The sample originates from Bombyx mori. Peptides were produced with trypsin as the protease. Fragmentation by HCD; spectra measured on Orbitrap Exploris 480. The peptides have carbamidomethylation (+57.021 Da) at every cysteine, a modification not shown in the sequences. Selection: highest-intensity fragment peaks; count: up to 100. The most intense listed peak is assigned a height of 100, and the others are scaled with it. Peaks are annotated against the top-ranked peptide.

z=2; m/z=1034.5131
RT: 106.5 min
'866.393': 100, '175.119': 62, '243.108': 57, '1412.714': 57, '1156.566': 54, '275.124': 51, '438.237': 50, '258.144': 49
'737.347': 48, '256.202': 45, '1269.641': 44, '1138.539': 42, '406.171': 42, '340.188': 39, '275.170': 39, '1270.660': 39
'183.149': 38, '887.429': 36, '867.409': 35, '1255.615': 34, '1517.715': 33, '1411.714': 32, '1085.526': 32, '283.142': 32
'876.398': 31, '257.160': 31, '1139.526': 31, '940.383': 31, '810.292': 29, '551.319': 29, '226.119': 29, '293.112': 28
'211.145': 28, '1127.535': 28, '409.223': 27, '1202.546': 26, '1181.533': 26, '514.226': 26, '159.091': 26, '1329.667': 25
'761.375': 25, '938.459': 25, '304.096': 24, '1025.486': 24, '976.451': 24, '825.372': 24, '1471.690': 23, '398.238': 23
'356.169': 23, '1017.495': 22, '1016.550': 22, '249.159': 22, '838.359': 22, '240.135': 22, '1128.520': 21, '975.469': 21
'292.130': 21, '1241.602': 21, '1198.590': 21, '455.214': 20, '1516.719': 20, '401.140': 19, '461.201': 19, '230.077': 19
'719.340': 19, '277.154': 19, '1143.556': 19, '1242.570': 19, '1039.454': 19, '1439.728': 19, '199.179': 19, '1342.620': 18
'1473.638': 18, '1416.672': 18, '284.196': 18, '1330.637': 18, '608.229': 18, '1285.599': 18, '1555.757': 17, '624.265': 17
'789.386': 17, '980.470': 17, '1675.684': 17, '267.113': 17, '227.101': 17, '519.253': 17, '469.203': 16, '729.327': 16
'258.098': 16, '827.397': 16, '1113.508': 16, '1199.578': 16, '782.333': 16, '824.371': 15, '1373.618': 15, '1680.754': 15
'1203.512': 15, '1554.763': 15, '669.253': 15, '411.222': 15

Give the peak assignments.
y(2) +QK = 275.170, y(3) +Y = 438.237, y(4) +I = 551.319, y(8) = 938.459, y(9) +F = 1085.526, y(10) +A = 1156.566, y(11) +I = 1269.641, y(13) +GI = 1439.728, y(14) +D = 1554.763, b(2) +DN = 230.077, b(4) +GN = 401.140, b(5) +L = 514.226, b(15) = 1517.715, y(2)-H2O = 257.160, y(2)-NH3 = 258.144, y(10)-H2O = 1138.539, y(10)-NH3 = 1139.526, b(7)-NH3 = 669.253, b(8)-NH3 = 782.333, b(11)-NH3 = 1113.508, b(12)-H2O = 1199.578, precursor-H2O++ = 1025.486, internal GII = 284.196, y(14) isotope = 1555.757

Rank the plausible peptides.
DNGNLDGIIAFSNDAIYQK
Est. probability: 90%
Next best: none in contention